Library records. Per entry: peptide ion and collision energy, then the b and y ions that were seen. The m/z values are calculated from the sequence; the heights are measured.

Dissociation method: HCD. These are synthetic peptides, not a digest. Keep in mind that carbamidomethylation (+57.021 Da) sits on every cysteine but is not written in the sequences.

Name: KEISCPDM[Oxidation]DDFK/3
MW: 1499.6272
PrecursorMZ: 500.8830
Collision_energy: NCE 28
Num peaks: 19
147.11 11 y1
229.63 2 b4(2+)
258.14 9 b2
294.18 55 y2
309.65 1 b5(2+)
336.14 3 y5(2+)
371.23 31 b3
409.21 8 y3
415.69 3 b7(2+)
442.18 100 y7(2+)
458.26 39 b4
489.21 2 b8(2+)
522.19 8 y8(2+)
524.24 18 y4
618.29 85 b5
671.27 43 y5
786.30 31 y6
830.37 8 b7
883.35 95 y7

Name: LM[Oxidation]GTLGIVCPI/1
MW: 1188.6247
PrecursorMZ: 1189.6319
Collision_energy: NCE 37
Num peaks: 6
229.15 100 y2
261.13 63 b2
318.15 43 b3
389.19 44 y3
419.20 41 b4
589.30 24 b6

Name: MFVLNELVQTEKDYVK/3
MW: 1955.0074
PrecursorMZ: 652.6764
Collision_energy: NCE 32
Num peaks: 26
147.11 26 y1
246.18 11 y2
279.12 100 b2
378.18 27 b3
409.24 16 y3
441.73 2 y7(2+)
491.27 1 b4
505.76 3 y8(2+)
524.27 9 y4
555.30 8 y9(2+)
611.84 11 y10(2+)
652.37 13 y5
676.36 13 y11(2+)
733.38 44 y12(2+)
781.41 17 y6
789.92 55 y13(2+)
839.46 56 y14(2+)
882.46 27 y7
912.99 20 y15(2+)
1010.52 36 y8
1109.58 36 y9
1222.67 15 y10
1351.71 6 y11
1432.75 5 b12
1465.75 7 y12
1578.84 2 y13